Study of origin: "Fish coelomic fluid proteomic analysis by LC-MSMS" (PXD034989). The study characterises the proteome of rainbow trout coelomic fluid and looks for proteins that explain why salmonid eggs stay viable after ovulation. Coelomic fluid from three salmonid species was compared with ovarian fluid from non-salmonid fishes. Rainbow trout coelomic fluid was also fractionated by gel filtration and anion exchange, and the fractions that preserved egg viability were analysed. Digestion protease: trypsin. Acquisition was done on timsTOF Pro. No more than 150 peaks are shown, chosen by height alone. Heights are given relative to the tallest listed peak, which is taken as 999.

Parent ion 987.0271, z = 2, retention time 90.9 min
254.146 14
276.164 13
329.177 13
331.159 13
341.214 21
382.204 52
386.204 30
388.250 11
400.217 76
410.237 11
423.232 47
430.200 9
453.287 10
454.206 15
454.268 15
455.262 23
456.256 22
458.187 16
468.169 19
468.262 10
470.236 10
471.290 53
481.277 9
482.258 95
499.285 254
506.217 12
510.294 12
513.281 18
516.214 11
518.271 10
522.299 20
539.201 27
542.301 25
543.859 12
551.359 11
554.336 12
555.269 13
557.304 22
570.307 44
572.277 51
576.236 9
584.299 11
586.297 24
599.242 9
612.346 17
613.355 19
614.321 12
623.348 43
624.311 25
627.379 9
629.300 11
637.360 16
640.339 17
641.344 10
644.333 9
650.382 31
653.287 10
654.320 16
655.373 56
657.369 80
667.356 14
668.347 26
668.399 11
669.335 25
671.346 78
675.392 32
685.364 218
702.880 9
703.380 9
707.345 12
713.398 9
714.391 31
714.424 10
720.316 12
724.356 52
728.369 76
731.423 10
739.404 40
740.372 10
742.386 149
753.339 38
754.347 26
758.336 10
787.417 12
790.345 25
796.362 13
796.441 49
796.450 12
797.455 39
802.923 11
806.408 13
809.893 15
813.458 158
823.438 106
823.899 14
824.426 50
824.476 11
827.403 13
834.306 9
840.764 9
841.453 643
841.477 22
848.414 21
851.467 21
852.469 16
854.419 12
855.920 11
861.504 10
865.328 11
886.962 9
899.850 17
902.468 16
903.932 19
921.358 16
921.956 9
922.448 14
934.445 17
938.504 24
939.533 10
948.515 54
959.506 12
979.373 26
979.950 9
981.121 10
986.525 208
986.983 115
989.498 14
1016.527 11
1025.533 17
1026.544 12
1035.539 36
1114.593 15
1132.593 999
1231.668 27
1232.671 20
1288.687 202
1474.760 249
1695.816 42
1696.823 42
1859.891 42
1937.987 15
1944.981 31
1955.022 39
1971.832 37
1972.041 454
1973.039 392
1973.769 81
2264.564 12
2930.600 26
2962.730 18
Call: GITQVWGVPSPIDTVFTR (prob. 99%)
PTMs: none | Monoisotopic mass: 1972.0418 Da | Matched intensity: 58% | Bond coverage: 11 of 17 | Protein: Proteoglycan 4b (prg4b, A0A8D0D7H1) | Position in protein: 561-578 | Order not shown by the fragments: G1-Q4, P11-D13, T17-R18
Ions assigned: 254.15 b3-H2O, 276.16 y2, 382.20 b4-H2O, 400.22 b4, 423.23 y3, 471.29 a5, 481.28 b5-H2O, 482.26 b5-NH3, 499.29 b5, 518.27 y9²⁺, 522.30 y4, 623.35 y5, 657.37 a6, 667.36 b6-H2O, 685.36 b6, 714.39 a7, 742.39 b7, 787.42 y14²⁺, 813.46 a8, 823.44 b8-H2O, 824.43 b8-NH3, 841.45 b8, 938.50 b9, 948.52 y8, 1025.53 b10, 1026.54 b10 M+1, 1035.54 y9, 1114.59 y10-H2O, 1132.59 y10, 1231.67 y11, 1232.67 y11 M+1, 1288.69 y12, 1474.76 y13, 1973.04 precursor